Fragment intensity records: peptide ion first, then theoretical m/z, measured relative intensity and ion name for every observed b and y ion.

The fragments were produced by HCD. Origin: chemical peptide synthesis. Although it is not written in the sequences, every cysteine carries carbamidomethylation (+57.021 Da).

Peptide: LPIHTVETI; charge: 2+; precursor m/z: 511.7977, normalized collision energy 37
132.102 999 y1
211.144 250 b2
233.150 639 y2
362.192 80 y3
446.250 60 b8 2+
461.287 240 b4
562.335 260 b5
661.403 180 b6
699.367 60 y6
790.446 290 b7
891.493 100 b8

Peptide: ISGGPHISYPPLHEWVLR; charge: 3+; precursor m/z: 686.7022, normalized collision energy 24
175.119 150 y1
201.123 50 b2
275.143 50 b6 2+
288.203 70 y2
387.271 80 y3
420.230 669 y6 2+
505.259 220 b10 2+
525.298 50 y8 2+
549.278 120 b6
553.785 120 b11 2+
573.351 300 y4
573.825 999 y9 2+
655.356 80 y10 2+
662.362 300 b7
678.857 300 b13 2+
698.872 370 y11 2+
702.393 519 y5
743.378 400 b14 2+
749.394 60 b8
755.414 150 y12 2+
823.944 50 y13 2+
836.418 70 b15 2+
839.452 420 y6
872.470 130 y14 2+
912.457 539 b9
929.492 210 y16 2+
942.494 110 b17 2+
952.536 90 y7
973.008 260 y17 2+
1009.510 50 b10
1049.589 240 y8
1146.642 180 y9
1219.647 250 b12
1396.737 50 y11

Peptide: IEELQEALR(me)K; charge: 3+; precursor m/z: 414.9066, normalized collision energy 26
147.113 20 y1
243.134 180 b2
251.179 30 y4 2+
317.230 50 y2
372.177 70 b3
379.730 100 y6 2+
430.314 90 y3
436.272 250 y7 2+
485.261 20 b4
500.793 519 y8 2+
501.351 160 y4
565.314 999 y9 2+
630.393 290 y5
758.452 190 y6
871.536 60 y7